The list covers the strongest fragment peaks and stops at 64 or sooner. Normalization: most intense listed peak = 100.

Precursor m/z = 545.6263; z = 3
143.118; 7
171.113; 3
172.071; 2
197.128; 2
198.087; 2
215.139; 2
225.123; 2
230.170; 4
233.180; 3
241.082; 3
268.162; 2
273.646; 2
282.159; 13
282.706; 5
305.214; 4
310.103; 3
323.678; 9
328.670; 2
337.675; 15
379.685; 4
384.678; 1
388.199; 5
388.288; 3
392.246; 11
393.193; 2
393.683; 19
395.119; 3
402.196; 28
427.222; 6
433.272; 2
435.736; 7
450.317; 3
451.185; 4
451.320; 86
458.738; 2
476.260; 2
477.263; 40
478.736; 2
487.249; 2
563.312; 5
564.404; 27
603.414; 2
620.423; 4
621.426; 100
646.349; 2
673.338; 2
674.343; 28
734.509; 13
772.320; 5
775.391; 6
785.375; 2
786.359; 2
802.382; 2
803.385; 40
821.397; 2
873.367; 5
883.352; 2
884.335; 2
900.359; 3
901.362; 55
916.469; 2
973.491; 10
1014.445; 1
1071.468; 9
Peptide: (tmtpro)-DS(ph)GQELGIK(tmtpro)
Probability: 0.70
Runners-up: none close
Matched peaks: 621.426 (y3+); 451.320 (y1+); 901.362 (b5+); 803.385 (b5-H3PO4+); 674.343 (b4-H3PO4+); 564.404 (y2+); 734.509 (y4+); 392.246 (a1+); 973.491 (b7-H3PO4+); 1071.468 (b7+); 143.118 (internal-LG-CO); 873.367 (a5+); 772.320 (b4+); 282.706 (y2++); 305.214 (tag ion); 171.113 (internal-LG); 916.469 (b6-H3PO4+); 883.352 (b5-H2O+); 603.414 (y3-H2O+); 884.335 (b5-NH3+); 1014.445 (b6+)

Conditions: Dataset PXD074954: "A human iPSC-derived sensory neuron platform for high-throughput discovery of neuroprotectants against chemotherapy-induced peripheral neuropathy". Species of origin: Homo sapiens. Recorded for this sample: run type: fraction series; extract: Fe-NTA phosphopeptide enrichment; fraction: 20. Protease for the digest: trypsin. MS instrument: Orbitrap Ascend | fragmentation: HCD.